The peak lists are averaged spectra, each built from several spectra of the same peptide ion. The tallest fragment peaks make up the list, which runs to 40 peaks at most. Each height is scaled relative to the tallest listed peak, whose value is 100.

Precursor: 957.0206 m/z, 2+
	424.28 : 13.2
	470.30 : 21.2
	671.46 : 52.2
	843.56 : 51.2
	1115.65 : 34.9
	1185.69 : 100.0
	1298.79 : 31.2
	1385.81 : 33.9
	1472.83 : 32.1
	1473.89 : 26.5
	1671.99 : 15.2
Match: LQAQSSLAEAATASGVALPK [90%]
Explained intensity: 86%
Bond coverage: 7 of 19
Residues the ladder does not order: L1-Q2, A3-Q4, A8-A11, T12-A13, S14-K20
What each peak is:
	424.28 : 13.2 b4-NH3
	470.30 : 21.2 ?
	671.46 : 52.2 y7
	843.56 : 51.2 y9
	1115.65 : 34.9 ?
	1185.69 : 100.0 y13
	1298.79 : 31.2 y14
	1385.81 : 33.9 y15
	1472.83 : 32.1 y16
	1473.89 : 26.5 y16 isotope
	1671.99 : 15.2 y18

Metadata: organism=Zea mays. Ion dissociation was performed by HCD. Low-resolution MS/MS; allow 0.5 m/z on fragment masses.